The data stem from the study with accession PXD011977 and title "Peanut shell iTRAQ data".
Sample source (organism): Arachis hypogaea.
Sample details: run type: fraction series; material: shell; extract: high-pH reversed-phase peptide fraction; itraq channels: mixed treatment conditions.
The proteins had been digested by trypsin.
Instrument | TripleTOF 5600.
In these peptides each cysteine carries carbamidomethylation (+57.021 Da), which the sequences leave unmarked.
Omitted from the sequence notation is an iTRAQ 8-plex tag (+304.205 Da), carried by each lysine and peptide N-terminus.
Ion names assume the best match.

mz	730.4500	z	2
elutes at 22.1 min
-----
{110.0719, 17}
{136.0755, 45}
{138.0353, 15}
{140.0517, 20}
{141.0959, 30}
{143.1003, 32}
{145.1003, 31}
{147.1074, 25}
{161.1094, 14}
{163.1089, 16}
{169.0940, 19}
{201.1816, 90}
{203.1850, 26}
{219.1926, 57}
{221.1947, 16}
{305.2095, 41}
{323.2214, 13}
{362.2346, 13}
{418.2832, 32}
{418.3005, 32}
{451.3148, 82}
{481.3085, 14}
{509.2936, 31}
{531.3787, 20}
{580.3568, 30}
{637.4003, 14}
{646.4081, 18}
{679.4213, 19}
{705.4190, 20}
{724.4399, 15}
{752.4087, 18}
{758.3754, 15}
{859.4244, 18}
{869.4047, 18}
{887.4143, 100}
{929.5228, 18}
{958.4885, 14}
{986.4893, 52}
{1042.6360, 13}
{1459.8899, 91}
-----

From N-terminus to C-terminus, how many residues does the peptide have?
Length: 7 residues.

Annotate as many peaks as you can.
mz,ion
451.31,y1
929.52,y5
418.30,b1
531.38,b2
646.41,b3
1459.89,precursor
136.08,Imm-Y
305.21,whole tag

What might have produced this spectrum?
LIDTYVK
Confidence in the match: very likely